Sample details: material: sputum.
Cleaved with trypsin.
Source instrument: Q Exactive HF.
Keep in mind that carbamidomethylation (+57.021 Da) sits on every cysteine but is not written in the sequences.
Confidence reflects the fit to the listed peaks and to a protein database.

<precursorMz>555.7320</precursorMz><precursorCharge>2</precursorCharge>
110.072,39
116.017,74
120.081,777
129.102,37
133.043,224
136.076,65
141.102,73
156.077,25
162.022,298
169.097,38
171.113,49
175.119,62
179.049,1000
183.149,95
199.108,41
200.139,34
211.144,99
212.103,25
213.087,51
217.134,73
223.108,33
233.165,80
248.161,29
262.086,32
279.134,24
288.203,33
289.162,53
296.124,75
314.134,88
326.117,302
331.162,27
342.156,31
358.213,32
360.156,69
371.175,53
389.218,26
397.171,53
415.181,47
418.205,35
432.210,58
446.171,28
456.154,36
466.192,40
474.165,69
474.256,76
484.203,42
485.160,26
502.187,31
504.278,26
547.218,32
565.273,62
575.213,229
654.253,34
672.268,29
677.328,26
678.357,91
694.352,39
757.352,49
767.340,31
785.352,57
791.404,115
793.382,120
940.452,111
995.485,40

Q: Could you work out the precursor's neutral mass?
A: 1109.449 Da, which is the difference m/z − 1.00728 multiplied by 2.

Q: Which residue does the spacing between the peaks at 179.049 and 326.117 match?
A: Difference 147.068, in line with phenylalanine (F) (residue mass 147.068).

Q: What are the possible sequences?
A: TPDTCPLFC
Chance of being right: 0.99

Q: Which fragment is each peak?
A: immonium F = 120.081 | immonium C(cam) = 133.043 | a2 = 171.113 | y1 = 179.049 | int. PL-CO = 183.149 | b2 = 199.108 | int. PL = 211.144 | int. PD = 213.087 | int. TC = 262.086 | b3-H2O = 296.124 | b3 = 314.134 | y2 = 326.117 | int. PLF = 358.213 | int. CPL = 371.175 | b4-H2O = 397.171 | b4 = 415.181 | int. PDTC = 474.165 | prec-NH3++ = 547.218 | b5 = 575.213 | b6-H2O = 654.253 | b6 = 672.268 | a7 = 757.352 | b7-H2O = 767.340 | b7 = 785.352

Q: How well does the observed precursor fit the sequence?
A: The m/z should be 555.7334 in theory, so the error is -2.4 ppm.